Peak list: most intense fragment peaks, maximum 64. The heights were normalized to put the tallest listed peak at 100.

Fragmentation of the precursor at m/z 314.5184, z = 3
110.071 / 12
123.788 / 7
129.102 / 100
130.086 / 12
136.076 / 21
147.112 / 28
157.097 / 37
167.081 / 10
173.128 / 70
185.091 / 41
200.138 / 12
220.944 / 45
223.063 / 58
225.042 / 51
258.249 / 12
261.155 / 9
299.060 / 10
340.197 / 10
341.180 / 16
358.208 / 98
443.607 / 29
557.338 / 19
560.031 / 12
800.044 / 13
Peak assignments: 147.11 [y1], 261.16 [y2], 358.21 [y3], 557.34 [y5], 185.09 [b2], 129.10 [y1-H2O], 130.09 [y1-NH3], 340.20 [y3-H2O], 341.18 [y3-NH3], 167.08 [b2-H2O], 157.10 [a2]
Assignment: SPSLAKPNK
Reliability: near certain
Other candidates: none
Error: -0.9 ppm; Share of listed intensity explained: 52%; Bond coverage: 5 of 8; From protein: Ig-like domain-containing protein (HMPREF9195_00071, A0AA87TFY7); Protein positions: 289-297; Observed mass: 940.533 Da; Order taken from the database: S1-P2, S3-L4, A5-K6

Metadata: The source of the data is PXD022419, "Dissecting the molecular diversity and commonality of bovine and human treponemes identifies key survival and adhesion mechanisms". Experimental condition: material: cell pellet. The proteins underwent trypsin digestion. For these measurements the instrument was Q Exactive.